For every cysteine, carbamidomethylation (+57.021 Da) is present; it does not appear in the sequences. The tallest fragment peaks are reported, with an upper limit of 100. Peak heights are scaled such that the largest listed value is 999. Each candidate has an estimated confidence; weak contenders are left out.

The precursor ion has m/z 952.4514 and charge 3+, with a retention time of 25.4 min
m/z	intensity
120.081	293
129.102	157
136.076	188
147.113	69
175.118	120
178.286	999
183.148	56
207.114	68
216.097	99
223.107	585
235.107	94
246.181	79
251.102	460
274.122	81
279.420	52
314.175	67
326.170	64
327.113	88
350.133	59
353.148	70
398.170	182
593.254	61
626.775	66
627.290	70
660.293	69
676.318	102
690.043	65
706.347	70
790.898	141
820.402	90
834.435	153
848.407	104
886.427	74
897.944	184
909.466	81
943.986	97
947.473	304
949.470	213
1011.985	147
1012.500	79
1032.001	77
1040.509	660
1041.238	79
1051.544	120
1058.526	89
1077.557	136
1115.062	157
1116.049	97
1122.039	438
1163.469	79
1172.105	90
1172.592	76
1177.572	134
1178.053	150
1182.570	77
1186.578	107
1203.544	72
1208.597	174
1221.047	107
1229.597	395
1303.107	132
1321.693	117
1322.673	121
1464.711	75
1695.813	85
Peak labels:
y1: 175.12
y6: 706.35
y7: 834.44
y8: 949.47
y9: 1077.56
y10: 1208.60
y11: 1321.69
y13 2+: 790.90
y14: 1695.81
y14 2+: 848.41
y15 2+: 897.94
y16 2+: 947.47
y17 2+: 1011.99
y18 2+: 1040.51
y19 2+: 1122.04
y21 2+: 1229.60
y22 2+: 1303.11
b2: 251.10
b3: 398.17
y18-NH3 2+: 1032.00
y20-NH3 2+: 1177.57
a2: 223.11
int(FS-CO): 207.11
int(SQ): 216.10
int(FS): 235.11
int(YGE): 350.13
imm. F: 120.08
imm. Y: 136.08
Leading candidate: SYFSQYGEVVDCVIMKDKTTNQSR (confident, 99%)
Modifications: only the fixed ones
Formula: C122H191N33O42S2
Precursor error: +2.0 ppm
Intensity explained: 58%
Bonds covered: 16 of 23
Taxon: Mus musculus

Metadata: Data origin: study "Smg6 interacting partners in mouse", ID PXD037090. In terms of species, the sample is from Mus musculus. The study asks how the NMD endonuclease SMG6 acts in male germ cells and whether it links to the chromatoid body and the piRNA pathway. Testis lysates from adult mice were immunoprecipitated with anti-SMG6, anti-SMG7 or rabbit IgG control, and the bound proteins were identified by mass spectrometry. Adult mouse testis lysate in nondenaturing buffer; IP with anti-SMG6, anti-SMG7 or rabbit IgG on Dynabeads Protein G; washed; nanoLC (C18, 30 min gradient) Orbitrap MS with HCD data-dependent acquisition. Recorded for this sample: material: chromatoid body from testis; genotype: Smg6 germ-cell conditional knockout (Ngn3-Cre); extract: DDX4 immunoprecipitation (chromatoid body isolation). Digestion of the proteins employed trypsin. Fragmentation: HCD; instrument: LTQ Orbitrap Elite.